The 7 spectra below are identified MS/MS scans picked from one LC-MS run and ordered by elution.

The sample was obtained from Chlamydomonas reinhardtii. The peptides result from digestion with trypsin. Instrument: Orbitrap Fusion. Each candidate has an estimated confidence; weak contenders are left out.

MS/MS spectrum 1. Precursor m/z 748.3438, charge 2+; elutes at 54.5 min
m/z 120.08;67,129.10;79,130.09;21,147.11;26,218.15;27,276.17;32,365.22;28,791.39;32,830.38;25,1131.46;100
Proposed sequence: FQRPGEDDADFAK - good
Molecular formula: C65H94N18O23 | Precursor mass error: -0.6 ppm | Explained intensity: 85% | Protein's organism: Chlamydomonas reinhardtii
Interpreted peaks:
F immonium: 120.08
y_1-H2O: 129.10
y_1-NH3: 130.09
y_1: 147.11
y_2: 218.15
y_3: 365.22
b_7: 830.38
b_10: 1131.46

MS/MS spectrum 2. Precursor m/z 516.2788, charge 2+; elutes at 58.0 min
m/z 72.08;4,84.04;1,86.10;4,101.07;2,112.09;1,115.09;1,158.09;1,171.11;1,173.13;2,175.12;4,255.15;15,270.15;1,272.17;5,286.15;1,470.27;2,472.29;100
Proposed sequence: SSSGQLLSPR - good
Molecular formula: C42H74N14O16 | Precursor mass error: +2.3 ppm | Explained intensity: 92% | Protein's organism: Chlamydomonas reinhardtii
Interpreted peaks:
Q-NH3 immonium: 84.04
L/I immonium: 86.10
Q immonium: 101.07
R-NH3 immonium: 112.09
y_1-NH3: 158.09
y_1: 175.12
y_2-NH3: 255.15
y_2: 272.17
y_4: 472.29

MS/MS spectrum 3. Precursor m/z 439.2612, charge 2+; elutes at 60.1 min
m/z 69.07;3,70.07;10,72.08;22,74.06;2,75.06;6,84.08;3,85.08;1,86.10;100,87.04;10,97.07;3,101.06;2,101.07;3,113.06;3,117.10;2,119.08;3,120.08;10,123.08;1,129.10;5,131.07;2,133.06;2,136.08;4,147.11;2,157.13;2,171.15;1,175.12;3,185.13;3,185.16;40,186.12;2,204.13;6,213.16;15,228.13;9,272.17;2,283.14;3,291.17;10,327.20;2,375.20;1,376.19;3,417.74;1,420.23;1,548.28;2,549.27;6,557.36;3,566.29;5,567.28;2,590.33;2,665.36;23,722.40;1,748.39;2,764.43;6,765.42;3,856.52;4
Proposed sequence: IVVQFSGK - firm
Molecular formula: C41H68N10O11 | Precursor mass error: +1.1 ppm | Explained intensity: 75% | Protein's organism: Chlamydomonas reinhardtii
Interpreted peaks:
V immonium: 72.08
K-NH3 immonium: 84.08
L/I immonium: 86.10
Q immonium: 101.07
F immonium: 120.08
y_1-H2O: 129.10
y_1: 147.11
a_2: 185.16
y_2-H2O: 186.12
y_2: 204.13
b_2: 213.16
int(VQ): 228.13
y_3: 291.17
int(VVQ): 327.20
int(VQF): 375.20
y_4-H2O: 420.23
y_5-H2O: 548.28
y_5-NH3: 549.27
y_5: 566.29
y_6: 665.36
y_7: 764.43

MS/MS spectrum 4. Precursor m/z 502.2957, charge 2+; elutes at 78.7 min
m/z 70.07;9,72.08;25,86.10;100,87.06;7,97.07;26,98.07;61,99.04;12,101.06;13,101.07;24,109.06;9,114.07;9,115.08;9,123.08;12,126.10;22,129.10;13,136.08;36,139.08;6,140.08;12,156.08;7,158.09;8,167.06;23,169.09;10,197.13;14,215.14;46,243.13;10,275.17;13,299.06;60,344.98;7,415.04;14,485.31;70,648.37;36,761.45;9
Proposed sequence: EIIYPLGAK - firm
Molecular formula: C48H78N10O13 | Precursor mass error: +1.9 ppm | Explained intensity: 47% | Protein's organism: Chlamydomonas reinhardtii
Interpreted peaks:
P immonium: 70.07
L/I immonium: 86.10
y_1-H2O: 129.10
Y immonium: 136.08
a_2: 215.14
b_2: 243.13
y_3: 275.17
y_5: 485.31
y_6: 648.37
y_7: 761.45

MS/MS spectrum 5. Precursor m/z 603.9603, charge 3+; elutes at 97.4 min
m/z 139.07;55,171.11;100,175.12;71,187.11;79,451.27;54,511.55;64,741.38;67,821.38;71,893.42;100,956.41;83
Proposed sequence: VAALEEQLAGM(+15.99)DDYLR - good
Molecular formula: C77H124N20O28S | Precursor mass error: -1.3 ppm | Explained intensity: 60% | Protein's organism: Chlamydomonas reinhardtii
Interpreted peaks:
b_2: 171.11
y_1: 175.12
y_3: 451.27
b_7: 741.38
y_7-CH4SO: 821.38
y_8: 956.41

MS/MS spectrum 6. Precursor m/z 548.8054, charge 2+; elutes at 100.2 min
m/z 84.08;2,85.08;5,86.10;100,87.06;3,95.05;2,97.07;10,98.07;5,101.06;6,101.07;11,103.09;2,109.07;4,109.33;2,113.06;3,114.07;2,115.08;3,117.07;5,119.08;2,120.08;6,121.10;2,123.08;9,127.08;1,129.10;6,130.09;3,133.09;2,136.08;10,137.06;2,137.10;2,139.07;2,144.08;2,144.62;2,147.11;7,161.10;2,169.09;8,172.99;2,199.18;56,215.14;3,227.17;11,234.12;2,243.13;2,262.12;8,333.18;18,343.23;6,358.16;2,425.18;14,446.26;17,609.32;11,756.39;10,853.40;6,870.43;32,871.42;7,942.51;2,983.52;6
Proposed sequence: LINFYLGEK - firm
Molecular formula: C53H81N11O14 | Precursor mass error: -0.2 ppm | Explained intensity: 73%
Interpreted peaks:
K-NH3 immonium: 84.08
L/I immonium: 86.10
N immonium: 87.06
F immonium: 120.08
y_1-H2O: 129.10
y_1-NH3: 130.09
Y immonium: 136.08
y_1: 147.11
a_2: 199.18
b_2: 227.17
int(NF-CO): 234.12
int(NF): 262.12
y_3: 333.18
int(NFY): 425.18
y_4: 446.26
y_5: 609.32
y_6: 756.39
y_7-NH3: 853.40
y_7: 870.43
y_8: 983.52

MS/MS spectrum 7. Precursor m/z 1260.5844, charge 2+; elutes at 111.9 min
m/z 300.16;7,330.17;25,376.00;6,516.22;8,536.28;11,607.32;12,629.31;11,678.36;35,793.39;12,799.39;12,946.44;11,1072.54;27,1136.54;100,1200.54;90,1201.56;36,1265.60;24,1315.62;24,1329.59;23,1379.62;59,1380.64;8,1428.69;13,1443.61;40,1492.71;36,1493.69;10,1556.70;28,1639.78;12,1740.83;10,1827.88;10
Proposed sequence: LTDLGESTFLNEPM(+15.99)YDAATM(+15.99)LR - good
Molecular formula: C108H170N26O39S2 | Precursor mass error: -0.7 ppm | Explained intensity: 76% | Protein's organism: Chlamydomonas reinhardtii
Interpreted peaks:
int(LGE): 300.16
b_3: 330.17
y_4: 536.28
y_5: 607.32
b_6: 629.31
y_6: 678.36
y_7: 793.39
b_8-H2O: 799.39
y_16²⁺: 946.44
y_10-CH4SO: 1136.54
y_10: 1200.54
y_11: 1329.59
y_12-CH4SO: 1379.62
y_12: 1443.61
y_13-CH4SO: 1492.71
y_13: 1556.70
y_14-CH4SO: 1639.78
y_15-CH4SO: 1740.83